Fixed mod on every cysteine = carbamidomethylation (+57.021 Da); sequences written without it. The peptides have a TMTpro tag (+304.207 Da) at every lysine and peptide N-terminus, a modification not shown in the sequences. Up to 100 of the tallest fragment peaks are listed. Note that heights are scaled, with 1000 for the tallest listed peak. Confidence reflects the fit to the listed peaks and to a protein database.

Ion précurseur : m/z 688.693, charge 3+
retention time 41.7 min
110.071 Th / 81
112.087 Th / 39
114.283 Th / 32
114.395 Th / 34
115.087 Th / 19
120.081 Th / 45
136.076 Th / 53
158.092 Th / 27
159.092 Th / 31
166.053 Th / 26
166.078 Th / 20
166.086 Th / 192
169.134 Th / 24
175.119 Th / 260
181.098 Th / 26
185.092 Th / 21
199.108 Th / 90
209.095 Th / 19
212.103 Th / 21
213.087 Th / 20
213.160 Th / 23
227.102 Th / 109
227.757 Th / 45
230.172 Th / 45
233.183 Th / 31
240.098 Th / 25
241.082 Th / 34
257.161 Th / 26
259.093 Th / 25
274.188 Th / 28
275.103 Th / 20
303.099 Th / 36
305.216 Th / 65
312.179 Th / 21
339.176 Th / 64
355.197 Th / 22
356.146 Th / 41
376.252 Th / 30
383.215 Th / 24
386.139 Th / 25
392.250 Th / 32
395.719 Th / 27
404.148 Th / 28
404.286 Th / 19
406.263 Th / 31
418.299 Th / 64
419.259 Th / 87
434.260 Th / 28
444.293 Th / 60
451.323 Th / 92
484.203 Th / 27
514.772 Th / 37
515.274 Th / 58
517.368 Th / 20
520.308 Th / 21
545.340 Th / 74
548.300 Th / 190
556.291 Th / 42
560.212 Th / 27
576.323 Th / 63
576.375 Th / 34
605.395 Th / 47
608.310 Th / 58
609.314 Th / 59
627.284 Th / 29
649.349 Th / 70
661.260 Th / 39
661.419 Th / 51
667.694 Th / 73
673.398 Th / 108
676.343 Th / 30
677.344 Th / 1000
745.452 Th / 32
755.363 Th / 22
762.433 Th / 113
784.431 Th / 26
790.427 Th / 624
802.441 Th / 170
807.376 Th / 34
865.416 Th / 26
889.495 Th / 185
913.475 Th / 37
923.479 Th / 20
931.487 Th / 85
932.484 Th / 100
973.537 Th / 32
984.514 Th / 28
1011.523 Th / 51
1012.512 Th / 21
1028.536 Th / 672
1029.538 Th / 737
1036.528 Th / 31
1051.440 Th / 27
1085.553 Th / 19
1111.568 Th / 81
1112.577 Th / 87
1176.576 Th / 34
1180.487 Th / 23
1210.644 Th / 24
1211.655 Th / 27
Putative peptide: NEEIVM(ox)PEEQTGLVR
Confidence: firm
Theoretical neutral mass: 2063.0530 Da
Explained intensity: 70%
Bonds covered: 13 of 14
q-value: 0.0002
Protein match: Golgi-specific brefeldin A-resistance guanine nucleotide exchange factor 1 (GBF1, Q92538)
Position in protein: 882-896
Taxon: Homo sapiens
Measured neutral mass: 2063.057 Da
Order not shown by the fragments: G12-L13
Fragment matches: 112.087 imm. R-NH3, 158.092 y1-NH3, 175.119 y1, 199.108 int(PE-CO), 213.160 int(IV), 227.102 int(PE), 241.082 int(EE-H2O), 257.161 y2-NH3, 259.093 int(EE), 274.188 y2, 305.216 intact tag, 356.146 int(PEE), 419.259 b1, 444.293 y4, 484.203 int(PEEQ), 514.772 y9²⁺, 520.308 a2, 545.340 y5, 548.300 b2, 649.349 a3, 673.398 y6, 677.344 b3, 762.433 a4, 784.431 y7-H2O, 790.427 b4, 802.441 y7, 889.495 b5, 913.475 y8-H2O, 931.487 y8, 932.484 y8 iso1, 1028.536 y9, 1029.538 y9 iso1, 1036.528 b6, 1111.568 y10-CH4SO, 1112.577 y10-CH4SO iso1, 1210.644 y11-CH4SO, 1211.655 y11-CH4SO iso1

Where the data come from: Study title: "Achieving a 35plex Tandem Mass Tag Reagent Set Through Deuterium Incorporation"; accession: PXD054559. Source species: Homo sapiens. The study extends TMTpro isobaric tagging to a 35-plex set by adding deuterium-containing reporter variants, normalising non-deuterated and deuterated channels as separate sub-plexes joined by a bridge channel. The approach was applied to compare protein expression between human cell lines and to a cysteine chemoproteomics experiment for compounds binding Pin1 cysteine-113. Conditions of this sample: material: cells. For digestion, trypsin was used. For these spectra the fragmentation method was HCD.